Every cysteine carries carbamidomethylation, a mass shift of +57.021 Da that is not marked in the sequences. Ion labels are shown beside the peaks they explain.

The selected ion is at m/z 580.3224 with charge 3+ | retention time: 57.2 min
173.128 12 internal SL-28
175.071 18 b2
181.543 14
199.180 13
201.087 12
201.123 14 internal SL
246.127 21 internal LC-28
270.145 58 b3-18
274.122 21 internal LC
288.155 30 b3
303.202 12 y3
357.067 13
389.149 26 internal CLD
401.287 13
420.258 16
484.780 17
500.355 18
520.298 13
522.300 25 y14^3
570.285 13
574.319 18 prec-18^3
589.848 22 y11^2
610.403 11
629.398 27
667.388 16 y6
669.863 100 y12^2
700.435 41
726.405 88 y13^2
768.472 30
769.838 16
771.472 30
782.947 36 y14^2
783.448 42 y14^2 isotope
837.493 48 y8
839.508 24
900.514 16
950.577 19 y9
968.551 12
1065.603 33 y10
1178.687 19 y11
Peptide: SSLLCLDLGLNHIGVK (high, 99%)
Mods: only the fixed ones; Explained intensity: 66%; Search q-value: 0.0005; Measured neutral mass: 1737.945 Da

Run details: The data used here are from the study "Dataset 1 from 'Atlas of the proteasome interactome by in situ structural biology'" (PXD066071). Organism of origin: Homo sapiens. Experimental condition: treatment: in situ SDA crosslinking with UV; fraction: SEC fraction 8. The digest was prepared with trypsin. Recorded on Orbitrap Eclipse.